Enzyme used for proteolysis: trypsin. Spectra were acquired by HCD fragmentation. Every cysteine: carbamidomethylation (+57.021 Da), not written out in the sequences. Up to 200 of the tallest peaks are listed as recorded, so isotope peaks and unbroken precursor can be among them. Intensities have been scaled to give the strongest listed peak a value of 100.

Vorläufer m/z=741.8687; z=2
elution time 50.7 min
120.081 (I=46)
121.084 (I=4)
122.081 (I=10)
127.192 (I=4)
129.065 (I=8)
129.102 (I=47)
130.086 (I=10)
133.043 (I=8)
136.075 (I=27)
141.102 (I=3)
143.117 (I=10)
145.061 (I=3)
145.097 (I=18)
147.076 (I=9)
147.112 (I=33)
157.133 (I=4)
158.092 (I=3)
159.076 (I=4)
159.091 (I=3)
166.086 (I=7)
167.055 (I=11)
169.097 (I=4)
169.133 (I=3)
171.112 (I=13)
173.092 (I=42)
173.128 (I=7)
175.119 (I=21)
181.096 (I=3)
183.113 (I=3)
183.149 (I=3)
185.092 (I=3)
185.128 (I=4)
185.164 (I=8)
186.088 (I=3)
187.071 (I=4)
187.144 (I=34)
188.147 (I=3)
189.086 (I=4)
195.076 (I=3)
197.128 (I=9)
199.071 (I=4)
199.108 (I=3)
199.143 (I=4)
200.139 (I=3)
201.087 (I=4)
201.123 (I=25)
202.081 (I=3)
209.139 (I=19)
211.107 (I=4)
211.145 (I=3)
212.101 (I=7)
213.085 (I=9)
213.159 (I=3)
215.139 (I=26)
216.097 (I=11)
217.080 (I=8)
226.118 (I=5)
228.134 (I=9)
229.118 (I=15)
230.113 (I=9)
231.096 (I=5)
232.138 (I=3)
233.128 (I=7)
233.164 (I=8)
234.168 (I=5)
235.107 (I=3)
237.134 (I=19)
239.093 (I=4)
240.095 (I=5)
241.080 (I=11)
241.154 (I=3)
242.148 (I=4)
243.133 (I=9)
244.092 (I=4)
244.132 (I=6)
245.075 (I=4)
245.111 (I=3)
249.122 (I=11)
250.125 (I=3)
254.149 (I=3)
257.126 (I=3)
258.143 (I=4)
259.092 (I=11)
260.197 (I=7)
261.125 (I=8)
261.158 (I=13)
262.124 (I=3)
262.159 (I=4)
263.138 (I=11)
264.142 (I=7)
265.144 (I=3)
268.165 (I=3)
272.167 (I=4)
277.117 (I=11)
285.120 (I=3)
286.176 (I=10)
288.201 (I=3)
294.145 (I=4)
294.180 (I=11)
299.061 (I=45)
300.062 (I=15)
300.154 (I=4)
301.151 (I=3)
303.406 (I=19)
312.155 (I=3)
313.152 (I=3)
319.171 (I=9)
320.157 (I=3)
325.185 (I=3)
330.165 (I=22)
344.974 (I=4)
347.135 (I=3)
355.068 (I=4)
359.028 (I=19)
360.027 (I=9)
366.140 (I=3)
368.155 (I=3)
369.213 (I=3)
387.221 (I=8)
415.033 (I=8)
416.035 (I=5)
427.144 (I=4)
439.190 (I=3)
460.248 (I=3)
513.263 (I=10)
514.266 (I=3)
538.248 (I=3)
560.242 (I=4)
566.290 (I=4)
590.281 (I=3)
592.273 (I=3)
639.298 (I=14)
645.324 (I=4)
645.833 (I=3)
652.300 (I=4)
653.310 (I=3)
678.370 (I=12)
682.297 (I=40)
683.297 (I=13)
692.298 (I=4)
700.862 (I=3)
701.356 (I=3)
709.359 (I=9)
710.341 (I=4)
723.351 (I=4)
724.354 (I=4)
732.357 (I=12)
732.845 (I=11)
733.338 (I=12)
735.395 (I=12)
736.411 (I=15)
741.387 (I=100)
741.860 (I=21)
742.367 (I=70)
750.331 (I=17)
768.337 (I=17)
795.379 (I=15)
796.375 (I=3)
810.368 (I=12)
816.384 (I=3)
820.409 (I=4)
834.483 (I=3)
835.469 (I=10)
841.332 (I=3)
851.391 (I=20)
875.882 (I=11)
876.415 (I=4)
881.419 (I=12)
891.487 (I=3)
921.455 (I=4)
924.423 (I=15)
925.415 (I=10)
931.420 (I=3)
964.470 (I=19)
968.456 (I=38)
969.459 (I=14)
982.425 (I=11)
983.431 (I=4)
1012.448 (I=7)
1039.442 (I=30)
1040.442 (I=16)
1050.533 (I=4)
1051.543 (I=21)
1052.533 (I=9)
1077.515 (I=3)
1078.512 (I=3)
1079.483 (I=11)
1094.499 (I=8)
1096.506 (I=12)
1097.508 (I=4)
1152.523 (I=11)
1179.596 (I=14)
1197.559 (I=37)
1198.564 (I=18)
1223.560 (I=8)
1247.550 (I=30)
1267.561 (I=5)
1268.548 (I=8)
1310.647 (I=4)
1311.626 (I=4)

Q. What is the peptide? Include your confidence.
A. TAITQSIETEDFK (0.99)

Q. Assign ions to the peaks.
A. 129.102 [y1-H2O], 120.081 [Imm-F], 173.092 [b2], 968.456 [y8], 1197.559 [y10], 147.112 [y1], 330.165 [SIE internal], 145.097 [a2], 1198.564 [y10 isotope], 750.331 [y6-H2O], 768.337 [y6], 639.298 [y5], 969.459 [y8 isotope], 1096.506 [y9], 881.419 [y7], 1079.483 [y9-NH3], 294.180 [y2], 130.086 [y1-NH3], 286.176 [b3], 387.221 [b4], 121.084 [Imm-F isotope], 1310.647 [y11], 1097.508 [y9 isotope], 538.248 [y4], 268.165 [b3-H2O], 312.155 [SIE-H2O internal], 590.281 [y10-H2O++], 369.213 [b4-H2O]

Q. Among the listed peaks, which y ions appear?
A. y1, y2, y4, y5, y6, y7, y8, y9, y10 and y11.